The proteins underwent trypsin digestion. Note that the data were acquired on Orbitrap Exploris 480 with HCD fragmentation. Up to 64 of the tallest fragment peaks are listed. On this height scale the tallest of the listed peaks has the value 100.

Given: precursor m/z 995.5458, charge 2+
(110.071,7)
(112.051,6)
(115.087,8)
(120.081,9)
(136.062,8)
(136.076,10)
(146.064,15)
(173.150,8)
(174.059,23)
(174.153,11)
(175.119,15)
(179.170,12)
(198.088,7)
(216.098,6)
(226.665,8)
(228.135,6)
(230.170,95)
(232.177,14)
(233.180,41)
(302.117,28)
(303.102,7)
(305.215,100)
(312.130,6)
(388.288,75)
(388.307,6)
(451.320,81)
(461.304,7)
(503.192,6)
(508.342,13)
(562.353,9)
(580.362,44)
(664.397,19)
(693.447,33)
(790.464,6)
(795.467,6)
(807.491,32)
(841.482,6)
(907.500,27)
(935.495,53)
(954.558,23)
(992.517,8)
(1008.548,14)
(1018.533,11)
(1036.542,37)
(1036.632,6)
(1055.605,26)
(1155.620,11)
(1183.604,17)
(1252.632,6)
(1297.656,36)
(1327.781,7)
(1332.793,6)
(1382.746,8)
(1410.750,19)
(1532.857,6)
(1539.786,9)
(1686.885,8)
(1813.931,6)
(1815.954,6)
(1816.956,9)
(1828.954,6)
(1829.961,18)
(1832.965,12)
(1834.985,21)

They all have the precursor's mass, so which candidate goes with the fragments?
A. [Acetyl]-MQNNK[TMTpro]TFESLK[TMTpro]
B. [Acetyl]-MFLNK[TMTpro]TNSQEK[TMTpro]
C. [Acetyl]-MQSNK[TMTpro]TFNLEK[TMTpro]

[Acetyl]-MQSNK[TMTpro]TFNLEK[TMTpro], listed as C.

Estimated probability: 0.99
Marked peaks:
305.22,intact tag
451.32,y1
935.50,b5
580.36,y2
1036.54,b6
1297.66,b8
693.45,y3
807.49,y4
302.12,b2
907.50,a5
1055.61,y6
954.56,y5
174.06,b1
1410.75,b9
1183.60,b7
146.06,a1
1008.55,a6
1018.53,b6-H2O
1155.62,a7
1539.79,b10
120.08,imm(F)
562.35,y2-H2O
1382.75,a9
198.09,internal QS-H2O
228.14,internal NL
503.19,b4
216.10,internal QS
790.46,y4-NH3
795.47,internal NK[TMTpro]TF